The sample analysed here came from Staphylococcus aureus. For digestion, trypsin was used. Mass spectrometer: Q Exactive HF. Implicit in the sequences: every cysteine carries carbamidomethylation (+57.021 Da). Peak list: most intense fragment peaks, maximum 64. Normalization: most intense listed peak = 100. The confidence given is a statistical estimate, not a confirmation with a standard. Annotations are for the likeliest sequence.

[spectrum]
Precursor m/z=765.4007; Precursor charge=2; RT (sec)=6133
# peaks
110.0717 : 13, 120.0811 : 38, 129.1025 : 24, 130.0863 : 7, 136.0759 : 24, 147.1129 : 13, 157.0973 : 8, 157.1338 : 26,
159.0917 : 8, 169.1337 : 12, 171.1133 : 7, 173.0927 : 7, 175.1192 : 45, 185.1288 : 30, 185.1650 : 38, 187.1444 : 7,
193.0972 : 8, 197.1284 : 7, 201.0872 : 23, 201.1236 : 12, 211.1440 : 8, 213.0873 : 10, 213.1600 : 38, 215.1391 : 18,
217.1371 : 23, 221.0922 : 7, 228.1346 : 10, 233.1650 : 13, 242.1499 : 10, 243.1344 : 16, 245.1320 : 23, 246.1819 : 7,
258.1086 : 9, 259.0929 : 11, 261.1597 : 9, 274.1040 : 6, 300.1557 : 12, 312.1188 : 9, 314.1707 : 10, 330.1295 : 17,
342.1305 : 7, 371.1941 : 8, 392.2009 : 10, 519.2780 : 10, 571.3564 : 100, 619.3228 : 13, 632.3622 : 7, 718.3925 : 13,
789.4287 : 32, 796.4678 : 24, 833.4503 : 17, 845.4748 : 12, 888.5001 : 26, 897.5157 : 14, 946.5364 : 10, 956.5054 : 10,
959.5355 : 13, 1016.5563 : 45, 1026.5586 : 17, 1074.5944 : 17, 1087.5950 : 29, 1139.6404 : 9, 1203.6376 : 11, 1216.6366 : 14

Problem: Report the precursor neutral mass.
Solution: That works out to 1528.787 Da: (m/z − 1.00728) × 2.

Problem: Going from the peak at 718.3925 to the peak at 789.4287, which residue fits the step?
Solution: Observed 71.0362, residue mass 71.0371, matched to alanine (A).

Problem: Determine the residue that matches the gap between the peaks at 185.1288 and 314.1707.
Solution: The spacing comes out at 129.0419. That corresponds to glutamate (E), residue mass 129.0426.

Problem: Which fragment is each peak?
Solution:
mz,ion
157.13,a2
175.12,y1
185.13,b2
228.13,GAV internal
242.15,AVA internal
258.11,EAG internal
312.12,AEE-18 internal
314.17,b3
330.13,AEE internal
619.32,y5
718.39,y6
789.43,y7
888.50,y8
959.54,y9
1016.56,y10
1087.60,y11
1216.64,y12

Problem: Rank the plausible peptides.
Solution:
1. IAEEAGAVAVMALER | very high, 99%
Another precursor seems to contribute: MLFIETPSNPLLR/2 at m/z 765.92, with b2 245.13, b3 392.20, y7 796.47, y8 897.52, y9 1026.56, y10 1139.64